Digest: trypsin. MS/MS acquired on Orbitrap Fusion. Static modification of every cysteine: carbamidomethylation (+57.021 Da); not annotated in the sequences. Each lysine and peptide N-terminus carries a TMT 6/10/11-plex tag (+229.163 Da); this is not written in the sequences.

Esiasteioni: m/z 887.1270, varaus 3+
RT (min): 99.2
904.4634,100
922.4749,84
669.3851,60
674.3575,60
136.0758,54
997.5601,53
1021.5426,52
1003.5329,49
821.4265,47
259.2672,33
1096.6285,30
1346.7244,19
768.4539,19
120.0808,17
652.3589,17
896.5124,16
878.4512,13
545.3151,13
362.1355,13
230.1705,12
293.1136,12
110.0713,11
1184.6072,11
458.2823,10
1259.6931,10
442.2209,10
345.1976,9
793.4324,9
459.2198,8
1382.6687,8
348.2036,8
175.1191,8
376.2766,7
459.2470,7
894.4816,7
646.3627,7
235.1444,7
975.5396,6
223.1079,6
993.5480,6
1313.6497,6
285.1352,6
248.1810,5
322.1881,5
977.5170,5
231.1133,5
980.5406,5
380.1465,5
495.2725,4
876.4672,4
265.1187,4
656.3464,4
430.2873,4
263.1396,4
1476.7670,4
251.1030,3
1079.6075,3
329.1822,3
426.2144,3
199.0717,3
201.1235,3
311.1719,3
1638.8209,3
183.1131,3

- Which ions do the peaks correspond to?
  110.0713 immonium H; 120.0808 immonium F; 136.0758 immonium Y; 175.1191 y1; 183.1131 int. IS-H2O; 201.1235 int. IS; 223.1079 int. SY-CO; 230.1705 tag ion; 235.1444 int. VY-CO; 251.1030 int. SY; 263.1396 int. VY; 265.1187 int. YE-CO; 285.1352 int. HF; 293.1136 int. YE; 311.1719 int. VTQ-H2O; 322.1881 y2; 329.1822 int. VTQ; 345.1976 b1; 348.2036 int. PLH; 362.1355 int. YES-H2O; 380.1465 int. YES; 430.2873 a2; 442.2209 y3-NH3; 458.2823 b2; 459.2470 y3; 495.2725 int. PLHF; 545.3151 b3; 646.3627 a4; 652.3589 y5-NH3; 656.3464 b4-H2O; 669.3851 y5; 674.3575 b4; 768.4539 y6; 793.4324 a5; 821.4265 b5; 894.4816 a6; 896.5124 y7; 904.4634 b6-H2O; 922.4749 b6; 980.5406 y8-NH3; 993.5480 a7; 997.5601 y8; 1003.5329 b7-H2O; 1021.5426 b7; 1079.6075 y9-NH3; 1096.6285 y9; 1184.6072 b8; 1259.6931 y10; 1313.6497 b9; 1346.7244 y11; 1382.6687 b10-H2O; 1638.8209 y13

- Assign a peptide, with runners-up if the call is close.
  DISEFTVYESYVTQVPLHFR 99%

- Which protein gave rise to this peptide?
  Putative phosphatase YxeH (yxeH, P54947), residues 120 to 139.